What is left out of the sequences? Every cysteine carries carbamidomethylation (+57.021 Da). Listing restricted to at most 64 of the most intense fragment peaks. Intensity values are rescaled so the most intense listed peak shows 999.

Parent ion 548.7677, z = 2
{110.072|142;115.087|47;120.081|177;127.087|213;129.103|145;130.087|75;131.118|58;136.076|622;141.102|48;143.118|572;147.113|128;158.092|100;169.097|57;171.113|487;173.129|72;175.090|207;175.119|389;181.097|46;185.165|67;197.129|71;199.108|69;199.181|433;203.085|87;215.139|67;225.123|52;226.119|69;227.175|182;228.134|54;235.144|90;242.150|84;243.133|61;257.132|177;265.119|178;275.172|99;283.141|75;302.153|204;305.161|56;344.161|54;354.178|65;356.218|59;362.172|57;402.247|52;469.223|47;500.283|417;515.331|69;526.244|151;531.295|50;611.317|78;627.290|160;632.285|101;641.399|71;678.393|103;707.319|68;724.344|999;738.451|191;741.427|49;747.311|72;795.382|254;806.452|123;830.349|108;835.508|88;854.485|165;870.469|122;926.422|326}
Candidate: AVMAPTYMGR
Confidence: high, 99%
Next best: nothing close
PTMs: none | Elemental formula: C47H77N13O13S2 | Monoisotopic mass: 1095.5205 Da | Precursor mass error: +0.3 ppm | Intensity explained: 52% | Neutral mass: 1095.521 Da
Identified fragments:
136.08: immonium Y
141.10: int. AP-CO
143.12: a(2)
158.09: y(1)-NH3
169.10: int. AP
171.11: b(2)
175.09: int. MA-CO
175.12: y(1)
181.10: int. PT-H2O
199.11: int. PT
203.09: int. MA
265.12: int. TY
302.15: b(3)
344.16: int. PTY-H2O
362.17: int. PTY
526.24: y(4)
627.29: y(5)
707.32: y(6)-NH3
724.34: y(6)
795.38: y(7)
926.42: y(8)

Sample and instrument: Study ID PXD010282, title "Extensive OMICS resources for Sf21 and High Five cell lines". Species in the dataset: Spodoptera frugiperda and Trichoplusia ni. Protease: trypsin. Charge deconvolution was applied to those fragments whose charge was readable.